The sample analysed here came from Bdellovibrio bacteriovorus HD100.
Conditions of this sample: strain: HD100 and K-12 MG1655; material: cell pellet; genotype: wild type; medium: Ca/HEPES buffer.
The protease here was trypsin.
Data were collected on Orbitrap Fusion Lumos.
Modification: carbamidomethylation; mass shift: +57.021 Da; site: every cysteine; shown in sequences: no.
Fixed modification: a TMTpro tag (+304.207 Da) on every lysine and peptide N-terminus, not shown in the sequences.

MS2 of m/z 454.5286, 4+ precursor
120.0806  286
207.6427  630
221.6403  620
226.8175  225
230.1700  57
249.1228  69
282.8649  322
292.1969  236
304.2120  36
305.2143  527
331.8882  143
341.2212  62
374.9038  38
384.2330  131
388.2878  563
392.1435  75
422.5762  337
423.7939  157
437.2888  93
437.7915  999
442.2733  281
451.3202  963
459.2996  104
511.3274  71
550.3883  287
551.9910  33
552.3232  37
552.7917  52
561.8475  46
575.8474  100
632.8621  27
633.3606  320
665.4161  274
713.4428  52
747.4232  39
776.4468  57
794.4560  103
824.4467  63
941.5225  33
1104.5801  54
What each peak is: 451.3202: y1, 550.3883: y2, 665.4161: y3, 794.4560: y4, 941.5225: y5, 442.2733: b1, 221.6403: b1^2, 437.7915: b2^2, 292.1969: b2^3, 511.3274: b3^2, 341.2212: b3^3, 575.8474: b4^2, 384.2330: b4^3, 633.3606: b5^2, 422.5762: b5^3, 776.4468: y4-H2O, 392.1435: internal-FED, 824.4467: internal-KFED, 120.0806: immonium F, 305.2143: intact tag
Best match: HKFEDVK
Chance of being right: 99%
Explained intensity: 68%; Cleavages seen: 6 of 6; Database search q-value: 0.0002; Protein: Arginine--tRNA ligase (argS, Q6MLI2); Position in protein: 328-334; Measured neutral mass: 1814.085 Da; Stretches of unproven order: none